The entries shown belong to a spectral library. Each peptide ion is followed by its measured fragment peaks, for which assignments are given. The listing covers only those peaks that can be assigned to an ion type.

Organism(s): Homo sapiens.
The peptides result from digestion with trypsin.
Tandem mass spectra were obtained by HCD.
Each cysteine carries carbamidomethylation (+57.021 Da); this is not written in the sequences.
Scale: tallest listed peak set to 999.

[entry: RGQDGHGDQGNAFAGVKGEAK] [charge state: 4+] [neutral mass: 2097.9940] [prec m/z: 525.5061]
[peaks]
	(759.437 112) = y8
	(734.818 72) = b15++
	(688.401 160) = y7
	(597.255 337) = b12++
	(561.736 338) = b11++
	(532.308 81) = y5
	(521.249 73) = p-NH3++++
	(514.233 82) = b5
	(504.713 85) = b10++
	(476.199 70) = b9++
	(457.212 138) = b4
	(412.174 96) = b8++
	(404.214 101) = y4
	(347.191 162) = y3
	(218.150 142) = y2
	(201.123 76) = y2-NH3
	(147.113 159) = y1
	(130.086 103) = y1-NH3
	(129.102 999) = y1-H2O
	(120.081 574) = F immonium
	(110.071 323) = H immonium
	(102.055 146) = E immonium
	(101.071 134) = Q immonium
Match probability: 0.99

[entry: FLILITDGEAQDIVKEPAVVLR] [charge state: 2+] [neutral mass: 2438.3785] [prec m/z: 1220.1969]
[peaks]
	(2066.160 125) = y19
	(1953.070 399) = y18
	(1839.975 936) = y17
	(1821.978 78) = y17-H2O
	(1785.956 234) = b16
	(1767.939 55) = b16-H2O
	(1738.933 369) = y16
	(1623.904 592) = y15
	(1566.891 115) = y14
	(1437.840 414) = y13
	(1429.757 67) = b13
	(1366.804 281) = y12
	(1316.673 101) = b12
	(1238.746 322) = y11
	(1211.190 138) = p-H2O++
	(1123.719 319) = y10
	(1090.117 197) = y20++
	(1073.589 81) = b10
	(1033.577 334) = y19++
	(1010.635 373) = y9
	(1002.548 83) = b9
	(977.038 133) = y18++
	(920.491 241) = y17++
	(911.566 402) = y8
	(869.974 55) = y16++
	(816.490 76) = b7
	(812.453 339) = y15++
	(783.470 432) = y7
	(719.430 28) = y13++
	(701.456 50) = b6
	(654.428 999) = y6
	(600.411 154) = b5
	(572.419 63) = a5
	(487.327 651) = b4
	(486.339 26) = y4
	(459.332 186) = a4
	(387.270 101) = y3
	(374.243 831) = b3
	(340.258 101) = internal-LIL
	(288.203 93) = y2
	(261.159 697) = b2
	(233.164 164) = a2
	(227.174 124) = internal-LI
	(215.138 26) = internal-IT
	(199.180 67) = internal-LI-CO
	(175.119 171) = y1
Match probability: 0.99

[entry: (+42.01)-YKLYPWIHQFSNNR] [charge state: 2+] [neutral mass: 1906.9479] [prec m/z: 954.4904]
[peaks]
	(1575.821 140) = y12 isotope
	(1574.811 100) = y12
	(1461.733 192) = y11
	(1298.661 999) = y10
	(1281.637 34) = y10-NH3
	(1202.602 66) = y9 isotope
	(1201.606 65) = y9
	(902.436 326) = y7
	(765.376 155) = y6
	(731.368 25) = y11++
	(649.832 109) = y10++
	(637.313 112) = y5
	(610.333 71) = b4
	(582.339 35) = a4
	(490.240 122) = y4
	(473.222 35) = y4-NH3
	(447.267 751) = b3
	(397.229 58) = internal-PWI
	(334.181 924) = b2
	(317.155 69) = b2-NH3
	(284.143 73) = internal-PW
	(256.149 27) = internal-PW-CO
	(175.122 80) = y1
	(159.095 152) = W immonium
	(136.078 322) = Y immonium
	(110.073 26) = H immonium
Match probability: 0.99

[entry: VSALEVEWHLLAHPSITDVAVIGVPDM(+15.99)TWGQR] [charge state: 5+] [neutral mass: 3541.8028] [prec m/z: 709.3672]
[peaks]
	(1485.786 69) = b13
	(1349.736 35) = b12 isotope
	(1348.731 35) = b12
	(1220.161 56) = b23++ isotope
	(1219.660 33) = b23++
	(1162.530 101) = y10
	(1134.605 276) = b21++
	(1098.532 33) = y10-CH4SO
	(1085.071 920) = b20++
	(1076.056 37) = b20-H2O++
	(1049.553 415) = b19++
	(1040.553 27) = b19-H2O++
	(1006.439 999) = y8
	(1000.018 525) = b18++
	(988.422 44) = y8-H2O
	(942.441 420) = y8-CH4SO
	(909.386 103) = y7
	(845.388 53) = y7-CH4SO
	(835.434 41) = b15++
	(794.361 106) = y6
	(730.362 80) = y6-CH4SO
	(700.036 27) = b19+++
	(667.015 97) = b18+++
	(647.326 82) = y5
	(553.258 38) = y9++
	(546.279 108) = y4
	(514.251 27) = internal-PSITD
	(503.724 912) = y8++
	(494.718 85) = y8-H2O++
	(471.725 101) = y8-CH4SO++
	(360.198 110) = y3
	(360.124 54) = internal-PDM(+15.99)
	(270.181 60) = internal-VAV
	(240.134 57) = b3-H2O
	(213.159 29) = internal-VI
	(213.087 60) = internal-PD
	(187.108 64) = b2
	(185.165 38) = internal-VI-CO
	(175.119 39) = y1
	(171.113 52) = internal-VA
	(169.098 30) = b2-H2O
	(159.113 58) = a2
Match probability: 0.99

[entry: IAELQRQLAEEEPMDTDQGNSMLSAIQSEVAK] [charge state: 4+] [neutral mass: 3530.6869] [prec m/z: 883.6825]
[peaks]
	(1410.723 463) = b12
	(1045.595 485) = y10
	(1023.580 214) = b9
	(952.549 261) = b8
	(932.509 999) = y9
	(877.416 191) = b15++
	(845.468 239) = y8
	(839.469 274) = b7
	(774.439 524) = y7
	(705.861 232) = b12++
	(661.350 538) = y6
	(641.336 192) = b11++
	(560.202 251) = internal-PMDTD
	(533.292 381) = y5
	(344.128 211) = internal-PMD
	(314.171 263) = b3
	(218.151 326) = y2
	(201.124 291) = y2-NH3
	(185.129 447) = b2
	(157.134 301) = a2
	(147.113 933) = y1
	(130.087 465) = y1-NH3
	(129.103 696) = y1-H2O
	(104.053 354) = M immonium
	(102.056 307) = E immonium
	(101.072 238) = Q immonium
Match probability: 0.99